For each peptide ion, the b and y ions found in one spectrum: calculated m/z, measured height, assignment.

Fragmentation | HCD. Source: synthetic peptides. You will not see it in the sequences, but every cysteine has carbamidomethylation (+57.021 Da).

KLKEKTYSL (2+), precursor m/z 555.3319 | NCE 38
1) peak 132.102 42 "y1"
2) peak 219.134 87 "y2"
3) peak 242.186 44 "b2"
4) peak 364.737 5 "b6++"
5) peak 370.281 10 "b3"
6) peak 434.742 11 "y7++"
7) peak 446.269 13 "b7++"
8) peak 489.785 12 "b8++"
9) peak 491.284 5 "y8++"
10) peak 499.324 23 "b4"
11) peak 611.340 38 "y5"
12) peak 627.419 18 "b5"
13) peak 728.466 5 "b6"
14) peak 740.383 28 "y6"
15) peak 868.477 100 "y7"
16) peak 891.530 19 "b7"
17) peak 981.562 41 "y8"

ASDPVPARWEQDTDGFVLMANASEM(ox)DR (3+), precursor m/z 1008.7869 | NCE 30
1) peak 175.119 35 "y1"
2) peak 274.103 10 "b3"
3) peak 290.146 3 "y2"
4) peak 371.156 15 "b4"
5) peak 437.181 12 "y3"
6) peak 470.225 34 "b5"
7) peak 566.224 13 "y4"
8) peak 577.252 4 "y10++"
9) peak 638.314 4 "b7"
10) peak 653.256 45 "y5"
11) peak 676.815 5 "b12++"
12) peak 724.293 33 "y6"
13) peak 784.852 11 "b14++"
14) peak 813.363 31 "b15++"
15) peak 838.336 72 "y7"
16) peak 886.897 39 "b16++"
17) peak 909.373 95 "y8"
18) peak 936.432 26 "b17++"
19) peak 980.495 10 "b9"
20) peak 992.974 14 "b18++"
21) peak 1040.414 100 "y9"
22) peak 1109.537 13 "b10"
23) peak 1153.498 78 "y10"
24) peak 1237.596 11 "b11"
25) peak 1252.566 28 "y11"
26) peak 1278.068 12 "y22++"
27) peak 1352.623 12 "b12"
28) peak 1376.129 5 "y24++"
29) peak 1568.698 5 "b14"
30) peak 1625.719 5 "b15"

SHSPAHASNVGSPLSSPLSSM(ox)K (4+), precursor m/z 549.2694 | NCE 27
1) peak 147.113 2 "y1"
2) peak 225.098 10 "b2"
3) peak 294.148 2 "y2"
4) peak 309.143 2 "b6++"
5) peak 312.130 4 "b3"
6) peak 339.678 52 "y6++"
7) peak 344.662 2 "b7++"
8) peak 349.165 1 "b11+++"
9) peak 378.176 5 "b12+++"
10) peak 381.180 3 "y3"
11) peak 383.194 12 "y7++"
12) peak 388.178 1 "b8++"
13) peak 410.527 6 "b13+++"
14) peak 426.710 2 "y8++"
15) peak 445.199 9 "b9++"
16) peak 448.221 2 "b14+++"
17) peak 468.212 15 "y4"
18) peak 477.232 5 "b15+++"
19) peak 480.220 2 "b5"
20) peak 494.733 10 "b10++"
21) peak 506.243 1 "b16+++"
22) peak 523.244 19 "b11++"
23) peak 531.779 12 "y10++"
24) peak 566.760 100 "b12++"
25) peak 581.296 10 "y5"
26) peak 603.805 2 "y12++"
27) peak 617.279 1 "b6"
28) peak 628.316 1 "y19+++"
29) peak 671.829 19 "b14++"
30) peak 678.349 55 "y6"
31) peak 688.316 2 "b7"
32) peak 710.361 1 "y14++"
33) peak 715.345 6 "b15++"
34) peak 758.861 4 "b16++"
35) peak 765.381 14 "y7"
36) peak 852.413 35 "y8"
37) peak 889.391 1 "b9"
38) peak 965.497 3 "y9"
39) peak 988.460 3 "b10"
40) peak 1045.481 2 "b11"
41) peak 1062.550 2 "y10"
42) peak 1132.513 5 "b12"

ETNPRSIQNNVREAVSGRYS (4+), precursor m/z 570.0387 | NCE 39
1) peak 106.050 41 "y1"
2) peak 231.098 9 "b2"
3) peak 269.113 16 "y2"
4) peak 482.236 29 "y4"
5) peak 512.762 15 "y9++"
6) peak 562.296 29 "y10++"
7) peak 569.268 76 "y5"
8) peak 612.654 11 "y16+++"
9) peak 619.318 38 "y11++"
10) peak 645.005 100 "y17+++"
11) peak 668.336 28 "y6"
12) peak 670.347 11 "b18+++"
13) peak 676.339 84 "y12++"
14) peak 683.019 62 "y18+++"
15) peak 716.702 15 "y19+++"
16) peak 739.373 32 "y7"
17) peak 740.369 38 "y13++"
18) peak 796.911 10 "y14++"
19) peak 840.427 22 "y15++"
20) peak 868.416 23 "y8"

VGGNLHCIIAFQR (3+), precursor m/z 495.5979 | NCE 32
1) peak 157.097 5 "b2"
2) peak 175.119 27 "y1"
3) peak 303.178 2 "y2"
4) peak 369.671 2 "b7++"
5) peak 450.246 6 "y3"
6) peak 454.245 2 "y7++"
7) peak 521.283 22 "y4"
8) peak 522.774 17 "y8++"
9) peak 579.316 3 "y9++"
10) peak 634.367 18 "y5"
11) peak 664.848 7 "y11++"
12) peak 693.359 100 "y12++"
13) peak 747.451 11 "y6"
14) peak 851.419 2 "b8"
15) peak 907.482 26 "y7"
16) peak 1044.541 10 "y8"

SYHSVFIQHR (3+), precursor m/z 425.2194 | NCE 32
1) peak 175.119 63 "y1"
2) peak 277.164 6 "y4++"
3) peak 312.178 46 "y2"
4) peak 350.698 8 "y5++"
5) peak 388.162 19 "b3"
6) peak 440.236 100 "y3"
7) peak 443.748 6 "y7++"
8) peak 475.194 21 "b4"
9) peak 512.278 19 "y8++"
10) peak 553.320 44 "y4"
11) peak 574.262 16 "b5"
12) peak 700.389 18 "y5"
13) peak 721.330 27 "b6"
14) peak 799.457 9 "y6"
15) peak 886.489 13 "y7"

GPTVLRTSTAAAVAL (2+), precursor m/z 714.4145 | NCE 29
1) peak 132.102 19 "y1"
2) peak 155.081 6 "b2"
3) peak 203.139 48 "y2"
4) peak 256.129 10 "b3"
5) peak 302.207 8 "y3"
6) peak 355.198 5 "b4"
7) peak 373.245 3 "y4"
8) peak 457.259 2 "b9++"
9) peak 468.282 2 "b5"
10) peak 492.777 14 "b10++"
11) peak 528.296 54 "b11++"
12) peak 563.814 96 "b12++"
13) peak 613.349 22 "b13++"
14) peak 624.383 18 "b6"
15) peak 648.867 11 "b14++"
16) peak 725.430 7 "b7"
17) peak 812.462 8 "b8"
18) peak 913.510 8 "b9"
19) peak 960.547 5 "y10"
20) peak 984.547 15 "b10"
21) peak 1055.584 32 "b11"
22) peak 1073.631 9 "y11"
23) peak 1126.621 100 "b12"
24) peak 1225.690 38 "b13"
25) peak 1273.747 2 "y13"
26) peak 1296.727 5 "b14"

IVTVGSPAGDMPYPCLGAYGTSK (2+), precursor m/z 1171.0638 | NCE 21
1) peak 147.113 3 "y1"
2) peak 213.160 6 "b2"
3) peak 234.145 10 "y2"
4) peak 314.207 12 "b3"
5) peak 335.193 6 "y3"
6) peak 392.214 30 "y4"
7) peak 413.276 9 "b4"
8) peak 470.297 5 "b5"
9) peak 555.277 22 "y5"
10) peak 557.329 30 "b6"
11) peak 626.314 6 "y6"
12) peak 654.382 4 "b7"
13) peak 683.336 26 "y7"
14) peak 725.419 12 "b8"
15) peak 782.441 14 "b9"
16) peak 796.420 8 "y8"
17) peak 892.903 49 "y17++"
18) peak 897.468 21 "b10"
19) peak 936.419 13 "y18++"
20) peak 956.451 6 "y9"
21) peak 964.930 34 "y19++"
22) peak 1014.464 23 "y20++"
23) peak 1028.508 38 "b11"
24) peak 1053.503 100 "y10"
25) peak 1064.988 54 "y21++"
26) peak 1114.522 4 "y22++"
27) peak 1125.561 3 "b12"
28) peak 1216.567 4 "y11"
29) peak 1288.624 47 "b13"
30) peak 1313.620 77 "y12"
31) peak 1444.660 22 "y13"
32) peak 1559.687 4 "y14"
33) peak 1616.708 18 "y15"
34) peak 1658.792 6 "b16"
35) peak 1784.798 46 "y17"
36) peak 1871.830 6 "y18"
37) peak 1928.852 12 "y19"
38) peak 1949.914 7 "b19"

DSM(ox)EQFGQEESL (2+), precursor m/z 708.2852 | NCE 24
1) peak 132.102 29 "y1"
2) peak 219.134 100 "y2"
3) peak 348.177 12 "y3"
4) peak 350.102 18 "b3"
5) peak 477.219 19 "y4"
6) peak 479.144 26 "b4"
7) peak 605.278 6 "y5"
8) peak 607.203 47 "b5"
9) peak 662.299 31 "y6"
10) peak 754.271 55 "b6"
11) peak 809.368 46 "y7"
12) peak 811.293 11 "b7"
13) peak 937.426 8 "y8"
14) peak 939.351 20 "b8"
15) peak 1068.394 17 "b9"
16) peak 1197.436 18 "b10"

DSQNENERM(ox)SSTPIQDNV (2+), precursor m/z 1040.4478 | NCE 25
1) peak 232.129 4 "y2"
2) peak 347.156 5 "y3"
3) peak 475.215 26 "y4"
4) peak 574.210 6 "b5"
5) peak 685.352 100 "y6"
6) peak 786.399 11 "y7"
7) peak 803.344 4 "b14++"
8) peak 817.296 3 "b7"
9) peak 867.373 13 "b15++"
10) peak 924.887 7 "b16++"
11) peak 973.397 10 "b8"
12) peak 981.908 9 "b17++"
13) peak 1120.432 6 "b9"
14) peak 1207.464 8 "b10"
15) peak 1263.600 3 "y11"
16) peak 1294.496 8 "b11"
17) peak 1395.544 43 "b12"
18) peak 1605.681 6 "b14"

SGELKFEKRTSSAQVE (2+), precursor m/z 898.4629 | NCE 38
1) peak 145.061 27 "b2"
2) peak 148.060 13 "y1"
3) peak 247.129 10 "y2"
4) peak 274.103 100 "b3"
5) peak 375.187 2 "y3"
6) peak 387.187 13 "b4"
7) peak 515.282 3 "b5"
8) peak 632.338 3 "b11++"
9) peak 662.351 11 "b6"
10) peak 675.854 2 "b12++"
11) peak 705.373 1 "y12++"
12) peak 711.373 10 "b13++"
13) peak 761.915 5 "y13++"
14) peak 775.402 28 "b14++"
15) peak 791.393 6 "b7"
16) peak 824.936 5 "b15++"
17) peak 877.437 10 "y8"
18) peak 1005.532 27 "y9"
19) peak 1075.589 2 "b9"
20) peak 1134.575 27 "y10"
21) peak 1281.643 47 "y11"
22) peak 1350.701 2 "b12"
23) peak 1409.738 17 "y12"
24) peak 1421.738 4 "b13"
25) peak 1522.822 4 "y13"
26) peak 1549.797 3 "b14"

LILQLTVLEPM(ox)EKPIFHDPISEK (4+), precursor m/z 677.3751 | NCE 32
1) peak 147.113 9 "y1"
2) peak 227.175 62 "b2"
3) peak 276.155 4 "y2"
4) peak 340.259 10 "b3"
5) peak 363.187 15 "y3"
6) peak 413.209 7 "y7++"
7) peak 468.318 8 "b4"
8) peak 486.743 3 "y8++"
9) peak 561.952 46 "y14+++"
10) peak 573.324 64 "y5"
11) peak 581.402 3 "b5"
12) peak 591.811 5 "y10++"
13) peak 642.661 5 "y16+++"
14) peak 655.859 5 "y11++"
15) peak 675.684 4 "y17+++"
16) peak 688.351 12 "y6"
17) peak 709.366 5 "y18+++"
18) peak 720.380 3 "y12++"
19) peak 747.061 3 "y19+++"
20) peak 793.898 5 "y13++"
21) peak 825.410 10 "y7"
22) peak 842.424 100 "y14++"
23) peak 906.945 16 "y15++"
24) peak 963.487 32 "y16++"
25) peak 972.479 11 "y8"
26) peak 1013.022 11 "y17++"
27) peak 1063.546 19 "y18++"
28) peak 1120.088 11 "y19++"
29) peak 1182.615 27 "y10"
30) peak 1310.710 3 "y11"
31) peak 1439.753 2 "y12"
32) peak 1683.841 4 "y14"